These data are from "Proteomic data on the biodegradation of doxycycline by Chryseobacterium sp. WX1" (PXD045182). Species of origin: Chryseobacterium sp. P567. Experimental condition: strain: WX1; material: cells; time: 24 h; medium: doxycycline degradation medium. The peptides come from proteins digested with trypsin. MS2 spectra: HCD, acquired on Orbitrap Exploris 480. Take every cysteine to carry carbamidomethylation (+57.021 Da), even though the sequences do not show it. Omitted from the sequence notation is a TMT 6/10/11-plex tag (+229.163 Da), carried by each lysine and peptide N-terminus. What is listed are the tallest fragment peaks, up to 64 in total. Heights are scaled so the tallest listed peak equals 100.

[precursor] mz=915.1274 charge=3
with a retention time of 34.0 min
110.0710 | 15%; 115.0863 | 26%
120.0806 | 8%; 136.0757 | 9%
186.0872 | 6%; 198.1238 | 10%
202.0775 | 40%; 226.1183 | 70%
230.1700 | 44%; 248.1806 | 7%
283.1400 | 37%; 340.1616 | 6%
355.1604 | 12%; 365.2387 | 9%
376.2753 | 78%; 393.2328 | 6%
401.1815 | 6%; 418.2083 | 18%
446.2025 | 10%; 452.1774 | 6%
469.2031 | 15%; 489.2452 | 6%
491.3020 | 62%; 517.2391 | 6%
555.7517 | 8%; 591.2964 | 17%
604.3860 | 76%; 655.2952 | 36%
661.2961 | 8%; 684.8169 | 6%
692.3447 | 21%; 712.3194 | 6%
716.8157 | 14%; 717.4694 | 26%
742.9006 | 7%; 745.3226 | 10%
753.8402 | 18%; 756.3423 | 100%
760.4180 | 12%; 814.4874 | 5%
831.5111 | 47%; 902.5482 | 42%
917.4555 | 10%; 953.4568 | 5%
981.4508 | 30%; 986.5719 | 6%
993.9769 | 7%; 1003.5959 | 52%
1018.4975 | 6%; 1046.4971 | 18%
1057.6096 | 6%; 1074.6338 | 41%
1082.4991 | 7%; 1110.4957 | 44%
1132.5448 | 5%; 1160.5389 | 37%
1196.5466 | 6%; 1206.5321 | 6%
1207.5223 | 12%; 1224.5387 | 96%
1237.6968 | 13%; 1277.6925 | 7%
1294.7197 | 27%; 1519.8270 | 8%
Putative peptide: YM[Oxidation]DTPQENPQGYATANLLDK (0.99)
Bonds covered: 16 of 19
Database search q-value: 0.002
Residues whose order the peaks leave open: M2-D3, P5-Q6, P9-Q10
Peak identities:
mz,ion
136.08,imm(Y)
186.09,QG internal
198.12,PQ-28 internal
226.12,PQ internal
230.17,tag ion
283.14,PQG internal
340.16,NPQ internal
355.16,PQE internal
365.24,a1
376.28,y1
393.23,b1
446.20,PQGY internal
469.20,PQEN internal
491.30,y2
517.24,PQGYA internal
591.30,b3-64
604.39,y3
655.30,b3
692.34,b4-64
717.47,y4
756.34,b4
760.42,y12(2+)
814.49,y5-17
831.51,y5
902.55,y6
917.46,b6-64
953.46,a6
981.45,b6
986.57,y7-17
1003.60,y7
1046.50,b7-64
1057.61,y8-17
1074.63,y8
1082.50,a7
1110.50,b7
1160.54,b8-64
1196.55,a8
1206.53,b8-18
1207.52,b8-17
1224.54,b8
1237.70,y9
1277.69,y10-17
1294.72,y10
1519.83,y12